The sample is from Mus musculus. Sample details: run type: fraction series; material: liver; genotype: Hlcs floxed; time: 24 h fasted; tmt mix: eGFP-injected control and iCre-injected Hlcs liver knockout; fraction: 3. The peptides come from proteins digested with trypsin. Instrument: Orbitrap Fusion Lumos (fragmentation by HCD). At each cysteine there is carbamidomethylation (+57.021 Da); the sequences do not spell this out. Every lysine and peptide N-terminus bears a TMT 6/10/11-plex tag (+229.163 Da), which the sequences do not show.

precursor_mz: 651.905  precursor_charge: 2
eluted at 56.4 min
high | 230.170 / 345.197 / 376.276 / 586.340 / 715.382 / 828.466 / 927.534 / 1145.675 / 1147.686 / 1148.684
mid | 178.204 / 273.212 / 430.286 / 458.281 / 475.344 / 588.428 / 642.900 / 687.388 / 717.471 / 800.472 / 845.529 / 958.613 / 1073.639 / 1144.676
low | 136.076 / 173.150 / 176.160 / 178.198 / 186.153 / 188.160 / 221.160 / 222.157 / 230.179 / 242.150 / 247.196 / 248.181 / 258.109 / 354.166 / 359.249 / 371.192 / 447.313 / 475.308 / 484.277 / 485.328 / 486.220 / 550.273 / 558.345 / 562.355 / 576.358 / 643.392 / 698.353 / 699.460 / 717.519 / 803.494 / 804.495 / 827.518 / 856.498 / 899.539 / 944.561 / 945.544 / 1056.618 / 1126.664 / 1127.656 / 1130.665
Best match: DIQELVK, very high, 99%
Molecular formula: C53[13C]8H105N11[15N]2O17
Monoisotopic mass: 1301.7960 Da
Intensity explained: 69%
Cleavages seen: 6 of 6
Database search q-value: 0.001
Order not fixed by the main ion series: none
Explained peaks:
ion	m/z
cleaved tag	230.17
internal IQ	242.15
internal QE	258.11
b1	345.20
y1-17	359.25
internal IQE	371.19
y1	376.28
a2	430.29
b2	458.28
y2	475.34
internal IQEL	484.28
a3	558.35
b3	586.34
y3	588.43
parent-18^2	642.90
parent-17^2	643.39
a4	687.39
b4-17	698.35
y4-18	699.46
b4	715.38
y4	717.47
a5	800.47
y5-18	827.52
b5	828.47
y5	845.53
a6	899.54
b6	927.53
y6	958.61